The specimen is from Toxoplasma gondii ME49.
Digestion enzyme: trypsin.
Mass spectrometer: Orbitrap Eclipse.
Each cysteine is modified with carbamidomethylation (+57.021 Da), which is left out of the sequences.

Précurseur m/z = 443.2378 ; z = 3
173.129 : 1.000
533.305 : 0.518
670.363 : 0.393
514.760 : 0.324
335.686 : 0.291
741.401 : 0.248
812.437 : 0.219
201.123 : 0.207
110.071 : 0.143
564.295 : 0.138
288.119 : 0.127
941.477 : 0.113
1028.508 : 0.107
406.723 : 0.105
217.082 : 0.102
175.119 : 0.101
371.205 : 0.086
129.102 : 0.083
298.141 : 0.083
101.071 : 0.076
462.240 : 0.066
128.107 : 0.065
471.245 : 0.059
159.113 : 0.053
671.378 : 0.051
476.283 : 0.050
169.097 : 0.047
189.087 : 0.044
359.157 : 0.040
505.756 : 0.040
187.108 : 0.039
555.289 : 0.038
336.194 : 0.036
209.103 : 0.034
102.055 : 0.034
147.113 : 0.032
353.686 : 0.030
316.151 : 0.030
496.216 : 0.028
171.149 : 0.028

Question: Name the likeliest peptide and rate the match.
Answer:
* TVVSEAAHGTVTR, probability 99%

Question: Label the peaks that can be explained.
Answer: {"a2": 173.13, "y5": 533.31, "y6": 670.36, "y10++": 514.76, "y6++": 335.69, "y7": 741.40, "y8": 812.44, "b2": 201.12, "immonium H": 110.07, "y11++": 564.30, "SEA internal": 288.12, "y9": 941.48, "y10": 1028.51, "y8++": 406.72, "SE internal": 217.08, "y1": 175.12, "y7++": 371.21, "VSE-H2O internal": 298.14, "y9-H2O++": 462.24, "y9++": 471.25, "VS-CO internal": 159.11, "y4": 476.28, "VS-H2O internal": 169.10, "SE-CO internal": 189.09, "SEAA internal": 359.16, "y10-H2O++": 505.76, "VS internal": 187.11, "y11-H2O++": 555.29, "AH internal": 209.10, "immonium E": 102.06, "VSE internal": 316.15}

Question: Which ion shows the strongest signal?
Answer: The ion observed at m/z 173.129 is a2. It represents the first 2 residues (TV), charge 1+, minus CO.

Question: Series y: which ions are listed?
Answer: y1, y4, y5, y6, y7, y8, y9, y10 and y11.

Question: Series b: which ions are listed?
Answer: b2.